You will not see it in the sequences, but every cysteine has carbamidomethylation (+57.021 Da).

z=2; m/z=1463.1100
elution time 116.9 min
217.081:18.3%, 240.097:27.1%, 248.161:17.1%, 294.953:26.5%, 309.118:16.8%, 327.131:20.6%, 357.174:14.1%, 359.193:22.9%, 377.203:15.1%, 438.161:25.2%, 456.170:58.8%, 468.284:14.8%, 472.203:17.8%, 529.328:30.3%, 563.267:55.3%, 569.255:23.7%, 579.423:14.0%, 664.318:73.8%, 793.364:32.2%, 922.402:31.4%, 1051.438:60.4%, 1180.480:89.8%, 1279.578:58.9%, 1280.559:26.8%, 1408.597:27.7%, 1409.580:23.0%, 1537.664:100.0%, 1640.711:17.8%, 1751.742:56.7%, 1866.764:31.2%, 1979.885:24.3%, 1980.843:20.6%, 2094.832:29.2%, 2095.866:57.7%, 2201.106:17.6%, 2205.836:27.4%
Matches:
* EQSELDQDLDDVEEVEEEETGEETK as its M+1 isotope [85%]
* EQSELDQ[Deamidated]DLDDVEEVEEEETGEETK [5%]
Chemical formula: C117H182N28O59; Calculated mass: 2923.2102 Da; Matched intensity: 74%; Bonds covered: 15 of 24; From protein: Nucleosome assembly protein 1-like 1 (NAP1L1, P55209); Protein's organism: Homo sapiens; Neutral mass: 2924.205 Da (M+1 peak); Order not fixed by the main ion series: E1-Q7, D11-V12, G21-E22, T24-K25
Peaks accounted for, taking the likeliest candidate:
217.081:18.3% [internal-SE], 240.097:27.1% [b2-H2O], 248.161:17.1% [y2], 294.953:26.5% [none], 309.118:16.8% [none], 327.131:20.6% [b3-H2O], 357.174:14.1% [internal-LDQ], 359.193:22.9% [y3-H2O], 377.203:15.1% [y3], 438.161:25.2% [none], 456.170:58.8% [b4-H2O], 468.284:14.8% [none], 472.203:17.8% [internal-LDQD], 529.328:30.3% [none], 563.267:55.3% [y5], 569.255:23.7% [b5-H2O], 579.423:14.0% [none], 664.318:73.8% [y6], 793.364:32.2% [y7], 922.402:31.4% [y8], 1051.438:60.4% [y9], 1180.480:89.8% [y10], 1279.578:58.9% [y11], 1280.559:26.8% [none], 1408.597:27.7% [y12], 1409.580:23.0% [none], 1537.664:100.0% [y13], 1640.711:17.8% [none], 1751.742:56.7% [y15], 1866.764:31.2% [y16], 1979.885:24.3% [y17], 1980.843:20.6% [none], 2094.832:29.2% [y18], 2095.866:57.7% [none], 2201.106:17.6% [none], 2205.836:27.4% [none]

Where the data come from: Species of origin: Homo sapiens. Sample conditions: material: cord blood-derived erythroid cells; method: label-free, Q Exactive. The digest was prepared with trypsin. Fragmented using HCD.